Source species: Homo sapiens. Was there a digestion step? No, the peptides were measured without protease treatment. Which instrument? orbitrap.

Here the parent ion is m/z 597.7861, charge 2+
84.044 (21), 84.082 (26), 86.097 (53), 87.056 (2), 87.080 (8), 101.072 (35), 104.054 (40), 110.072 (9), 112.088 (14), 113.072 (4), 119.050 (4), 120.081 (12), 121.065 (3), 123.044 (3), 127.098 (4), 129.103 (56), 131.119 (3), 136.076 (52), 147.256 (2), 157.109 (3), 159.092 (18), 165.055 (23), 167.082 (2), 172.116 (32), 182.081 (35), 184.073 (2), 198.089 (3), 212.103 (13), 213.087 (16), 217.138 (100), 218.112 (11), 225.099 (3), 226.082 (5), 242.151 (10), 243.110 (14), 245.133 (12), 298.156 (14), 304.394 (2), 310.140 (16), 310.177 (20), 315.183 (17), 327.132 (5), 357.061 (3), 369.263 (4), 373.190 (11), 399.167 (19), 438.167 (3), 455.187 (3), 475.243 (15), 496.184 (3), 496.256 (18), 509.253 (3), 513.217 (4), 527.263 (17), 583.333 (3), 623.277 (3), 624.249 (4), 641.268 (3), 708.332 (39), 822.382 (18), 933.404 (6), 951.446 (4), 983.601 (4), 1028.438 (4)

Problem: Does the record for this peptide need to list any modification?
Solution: None to report.

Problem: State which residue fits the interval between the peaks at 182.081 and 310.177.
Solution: The match is lysine (K): gap 128.096, residue mass 128.095.

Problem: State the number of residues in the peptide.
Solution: 9 residues long.

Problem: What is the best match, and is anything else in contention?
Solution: MLQNPDWKY [99%]

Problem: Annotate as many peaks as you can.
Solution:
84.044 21 imm Q-NH3
84.082 26 imm K-NH3
86.097 53 imm L/I
87.056 2 imm N
87.080 8 ?
101.072 35 imm Q
104.054 40 imm M
110.072 9 ?
112.088 14 ?
113.072 4 ?
119.050 4 ?
120.081 12 ?
121.065 3 ?
123.044 3 ?
127.098 4 ?
129.103 56 ?
131.119 3 ?
136.076 52 imm Y
147.256 2 ?
157.109 3 ?
159.092 18 imm W
165.055 23 ?
167.082 2 ?
172.116 32 ?
182.081 35 y1
184.073 2 ?
198.089 3 ?
212.103 13 internal NP
213.087 16 internal PD
217.138 100 a2
218.112 11 ?
225.099 3 ?
226.082 5 ?
242.151 10 internal LQ
243.110 14 internal QN
245.133 12 b2
298.156 14 ?
304.394 2 ?
310.140 16 ?
310.177 20 y2
315.183 17 internal WK
327.132 5 internal NPD
357.061 3 ?
369.263 4 ?
373.190 11 b3
399.167 19 internal PDW
438.167 3 ?
455.187 3 internal QNPD
475.243 15 ?
496.184 3 ?
496.256 18 y3
509.253 3 ?
513.217 4 ?
527.263 17 internal PDWK
583.333 3 ?
623.277 3 ?
624.249 4 ?
641.268 3 ?
708.332 39 y5
822.382 18 y6
933.404 6 y7-NH3
951.446 4 ?
983.601 4 ?
1028.438 4 ?